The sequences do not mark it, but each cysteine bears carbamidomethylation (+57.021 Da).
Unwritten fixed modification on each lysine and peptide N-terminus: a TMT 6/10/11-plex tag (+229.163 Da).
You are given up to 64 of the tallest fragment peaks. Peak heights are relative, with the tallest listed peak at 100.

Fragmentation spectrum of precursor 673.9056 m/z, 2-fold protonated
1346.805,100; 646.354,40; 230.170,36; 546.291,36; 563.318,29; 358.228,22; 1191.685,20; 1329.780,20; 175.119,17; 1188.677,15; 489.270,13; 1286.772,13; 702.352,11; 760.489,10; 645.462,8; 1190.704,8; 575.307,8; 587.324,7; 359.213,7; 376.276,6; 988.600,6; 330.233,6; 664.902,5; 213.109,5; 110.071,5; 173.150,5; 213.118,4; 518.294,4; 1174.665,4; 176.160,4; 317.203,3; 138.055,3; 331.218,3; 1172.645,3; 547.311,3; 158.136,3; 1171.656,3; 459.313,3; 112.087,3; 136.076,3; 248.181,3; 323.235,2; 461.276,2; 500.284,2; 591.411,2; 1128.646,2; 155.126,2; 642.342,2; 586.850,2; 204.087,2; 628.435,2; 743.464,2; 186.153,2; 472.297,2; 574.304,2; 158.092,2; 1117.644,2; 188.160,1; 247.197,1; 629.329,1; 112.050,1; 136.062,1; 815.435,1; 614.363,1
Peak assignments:
| m/z | ion |
|---|---|
| 175.12 | y1 |
| 645.46 | y3 |
| 760.49 | y4 |
| 988.60 | y6 |
| 359.21 | b1 |
| 472.30 | b2 |
| 587.32 | b3 |
| 702.35 | b4 |
| 815.44 | b5 |
| 586.85 | b6(2+) |
| 158.09 | y1-NH3 |
| 628.44 | y3-NH3 |
| 743.46 | y4-NH3 |
| 331.22 | a1 |
| 664.90 | p-H2O(2+) |
| 1346.81 | p |
| 112.09 | immonium R-NH3 |
| 230.17 | tag ion |
Match: ELDDLKR 98%
Mods: only the fixed ones | Elemental formula: C53[13C]8H105N13[15N]2O18 | Calculated monoisotopic mass: 1345.7971 Da | Matched intensity: 41% | Bonds covered: 6 of 6 | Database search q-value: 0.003 | Protein: Periplakin (PPL, O60437) | Residues: 1618-1624 | Stretches of unproven order: none

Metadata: Origin (species): Homo sapiens. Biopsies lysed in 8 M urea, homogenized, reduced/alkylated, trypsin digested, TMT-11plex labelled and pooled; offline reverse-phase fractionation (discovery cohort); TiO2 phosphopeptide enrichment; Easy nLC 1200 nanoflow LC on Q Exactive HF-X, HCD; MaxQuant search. Conditions of this sample: material: esophageal biopsy; multiplexed: Barrett's esophagus, paired adjacent normal and non-Barrett's control biopsies. The protease here was trypsin. The instrument was Q Exactive HF-X. The peak lists were processed by MaxQuant, which moves fragments of known charge to their 1+ m/z.